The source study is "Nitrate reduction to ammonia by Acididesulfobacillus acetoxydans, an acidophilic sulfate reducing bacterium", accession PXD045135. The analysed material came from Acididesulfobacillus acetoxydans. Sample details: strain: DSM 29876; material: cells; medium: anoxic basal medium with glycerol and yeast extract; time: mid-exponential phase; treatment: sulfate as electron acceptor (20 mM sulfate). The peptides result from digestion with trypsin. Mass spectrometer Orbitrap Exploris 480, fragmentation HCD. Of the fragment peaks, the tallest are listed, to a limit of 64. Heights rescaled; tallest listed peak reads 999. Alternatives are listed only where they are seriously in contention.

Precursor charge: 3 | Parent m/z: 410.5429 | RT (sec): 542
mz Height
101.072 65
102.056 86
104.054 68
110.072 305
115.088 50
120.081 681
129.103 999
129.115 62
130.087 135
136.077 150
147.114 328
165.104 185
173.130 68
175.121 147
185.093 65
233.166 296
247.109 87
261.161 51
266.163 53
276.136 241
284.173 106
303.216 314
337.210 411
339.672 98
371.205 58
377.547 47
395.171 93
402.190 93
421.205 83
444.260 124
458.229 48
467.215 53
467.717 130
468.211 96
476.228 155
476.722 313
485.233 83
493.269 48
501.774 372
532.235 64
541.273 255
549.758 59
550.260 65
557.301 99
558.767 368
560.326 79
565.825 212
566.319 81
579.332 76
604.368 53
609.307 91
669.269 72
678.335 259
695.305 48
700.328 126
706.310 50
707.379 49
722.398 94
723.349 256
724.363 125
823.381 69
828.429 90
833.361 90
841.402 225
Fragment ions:
ion	m/z
y1 +K	147.11
y2 +H	284.17
y5 +GAE	541.27
y6 +H	678.34
y6++	339.67
y7 +Y	841.40
y7++	421.21
y8++ +Q	485.23
y9++ +F	558.77
b2 +LF	261.16
y1-H2O	129.10
y1-NH3	130.09
y2-H2O	266.16
y7-H2O	823.38
y8-H2O++	476.23
y8-NH3++	476.72
y9-H2O++	549.76
y9-NH3++	550.26
b3-H2O	371.21
a2	233.17
FQ internal	276.14
HGAE internal	395.17
imm. Q	101.07
imm. E	102.06
imm. H	110.07
imm. F	120.08
imm. Y	136.08
Peptide matches:
1. LFQYHGAEHK - 0.99
Theoretical neutral mass: 1228.5989 Da
Precursor mass error: +6.5 ppm
Matched intensity: 57%
Backbone bonds with an ion: 7 of 9
Protein: PF07136 protein (DEACI_0374, A0A8S0XUU5)
Protein's organism: Acididesulfobacillus acetoxydans
Neutral mass: 1228.607 Da